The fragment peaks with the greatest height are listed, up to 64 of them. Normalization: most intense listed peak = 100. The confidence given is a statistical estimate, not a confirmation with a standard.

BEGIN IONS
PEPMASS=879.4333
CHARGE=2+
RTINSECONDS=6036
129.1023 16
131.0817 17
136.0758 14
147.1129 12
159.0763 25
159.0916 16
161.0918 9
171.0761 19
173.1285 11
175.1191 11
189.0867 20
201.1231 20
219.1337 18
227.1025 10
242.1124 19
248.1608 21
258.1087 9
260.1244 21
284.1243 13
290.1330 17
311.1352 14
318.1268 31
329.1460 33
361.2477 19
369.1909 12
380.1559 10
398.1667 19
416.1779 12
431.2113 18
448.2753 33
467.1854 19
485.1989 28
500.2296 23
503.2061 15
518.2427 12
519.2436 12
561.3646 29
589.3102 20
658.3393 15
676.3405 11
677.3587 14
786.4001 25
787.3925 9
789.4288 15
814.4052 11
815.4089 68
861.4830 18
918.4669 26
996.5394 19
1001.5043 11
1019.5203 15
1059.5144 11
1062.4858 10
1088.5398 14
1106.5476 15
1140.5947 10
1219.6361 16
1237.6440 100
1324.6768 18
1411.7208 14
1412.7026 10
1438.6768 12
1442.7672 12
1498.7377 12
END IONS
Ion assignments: 1237.6440 -> y12, 329.1460 -> b4-H2O, 159.0763 -> b2, 786.4001 -> y7, 260.1244 -> b3, 201.1231 -> y2-H2O, 589.3102 -> PGSPIH internal, 242.1124 -> b3-H2O, 996.5394 -> y9, 431.2113 -> y4-H2O, 1324.6768 -> y13, 219.1337 -> y2, 131.0817 -> a2, 1219.6361 -> y12-H2O, 503.2061 -> b6-H2O, 677.3587 -> PIHSLE internal, 1411.7208 -> y14, 1438.6768 -> b15, 416.1779 -> b5-H2O, 1498.7377 -> y15, 1140.5947 -> y11
Proposed sequence: SATSSSPGSPIHSLETSL
Confidence in the match: uncertain
Could also be: SATSSSPGSPLHSLETSL (uncertain)
Observed mass: 1756.852 Da

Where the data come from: Sample species: Mus musculus. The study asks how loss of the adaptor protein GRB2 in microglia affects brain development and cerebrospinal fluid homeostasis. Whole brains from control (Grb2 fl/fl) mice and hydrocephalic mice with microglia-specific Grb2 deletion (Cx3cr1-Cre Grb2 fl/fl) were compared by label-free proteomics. Conditions of this sample: material: whole brain; genotype: wild type (Grb2 fl/fl control). Proteins were digested with trypsin. Tandem mass spectra were obtained on Q Exactive Plus by means of HCD fragmentation.